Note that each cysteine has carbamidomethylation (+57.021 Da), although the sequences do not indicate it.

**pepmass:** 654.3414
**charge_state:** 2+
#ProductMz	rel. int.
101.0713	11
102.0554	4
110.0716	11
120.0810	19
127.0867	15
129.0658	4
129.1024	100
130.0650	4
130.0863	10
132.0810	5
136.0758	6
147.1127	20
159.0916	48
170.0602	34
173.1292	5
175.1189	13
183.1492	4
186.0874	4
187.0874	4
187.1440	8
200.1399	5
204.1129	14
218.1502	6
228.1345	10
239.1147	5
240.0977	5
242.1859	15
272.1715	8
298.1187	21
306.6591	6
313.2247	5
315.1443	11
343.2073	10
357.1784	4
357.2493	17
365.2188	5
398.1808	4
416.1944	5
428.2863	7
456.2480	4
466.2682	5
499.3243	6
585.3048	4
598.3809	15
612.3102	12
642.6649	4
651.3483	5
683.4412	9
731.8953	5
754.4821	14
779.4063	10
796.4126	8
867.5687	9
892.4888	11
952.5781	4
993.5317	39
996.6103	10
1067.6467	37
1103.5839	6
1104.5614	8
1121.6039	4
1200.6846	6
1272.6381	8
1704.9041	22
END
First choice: WQTLQNATFAK
Reliability: 0.99
PTMs: none
Theoretical neutral mass: 1306.6670 Da
Error: +1.0 ppm
Matched intensity: 47%
Bonds covered: 9 of 10
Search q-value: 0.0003
Precursor neutral mass: 1306.668 Da
Peaks accounted for: 147.11 [y1] | 218.15 [y2] | 365.22 [y3] | 466.27 [y4] | 651.35 [y6] | 779.41 [y7] | 892.49 [y8] | 993.53 [y9] | 1121.60 [y10] | 315.14 [b2] | 416.19 [b3] | 129.10 [y1-H2O] | 130.09 [y1-NH3] | 200.14 [y2-H2O] | 1103.58 [y10-H2O] | 1104.56 [y10-NH3] | 298.12 [b2-NH3] | 398.18 [b3-H2O] | 101.07 [imm. Q] | 120.08 [imm. F] | 159.09 [imm. W]

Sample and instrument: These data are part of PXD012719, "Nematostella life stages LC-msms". The material is from Nematostella vectensis. The peptides result from digestion with trypsin. The instrument used was Q Exactive. The peak lists were processed by MaxQuant, which moves fragments of known charge to their 1+ m/z.